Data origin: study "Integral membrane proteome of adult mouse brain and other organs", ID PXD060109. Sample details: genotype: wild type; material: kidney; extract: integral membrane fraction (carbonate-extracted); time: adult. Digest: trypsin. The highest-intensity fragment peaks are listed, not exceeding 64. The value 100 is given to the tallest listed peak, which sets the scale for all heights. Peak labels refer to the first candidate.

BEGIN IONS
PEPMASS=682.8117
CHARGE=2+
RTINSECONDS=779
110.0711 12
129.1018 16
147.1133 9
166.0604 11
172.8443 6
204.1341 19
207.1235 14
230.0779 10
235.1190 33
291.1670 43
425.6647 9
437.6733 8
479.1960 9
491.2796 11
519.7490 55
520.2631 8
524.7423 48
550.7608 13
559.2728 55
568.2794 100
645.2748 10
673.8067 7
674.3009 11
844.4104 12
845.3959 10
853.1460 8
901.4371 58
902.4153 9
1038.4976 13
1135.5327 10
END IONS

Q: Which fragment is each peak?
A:
147.1133 y1 +K
204.1341 y2 +G
291.1670 y3 +S
491.2796 y5 +TV
844.4104 y8 +SEH
901.4371 y9 +G
1038.4976 y10 +H
519.7490 y10++
1135.5327 y11 +P
568.2794 y11++
230.0779 b2 +ND
437.6733 b8++
129.1018 y1-H2O
559.2728 y11-H2O++
479.1960 b9-H2O++
673.8067 parent-H2O++
674.3009 parent-NH3++
207.1235 PH-CO internal
235.1190 PH internal
645.2748 PHGSEH internal
110.0711 H immonium

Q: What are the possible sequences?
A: NDPHGSEHTVSGK (confidence 99%)

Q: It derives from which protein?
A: Carbonic anhydrase 12 (Ca12, Q8CI85), residues 127 to 139; it is shared, with other genes numbering 1.

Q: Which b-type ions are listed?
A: b2 and b8.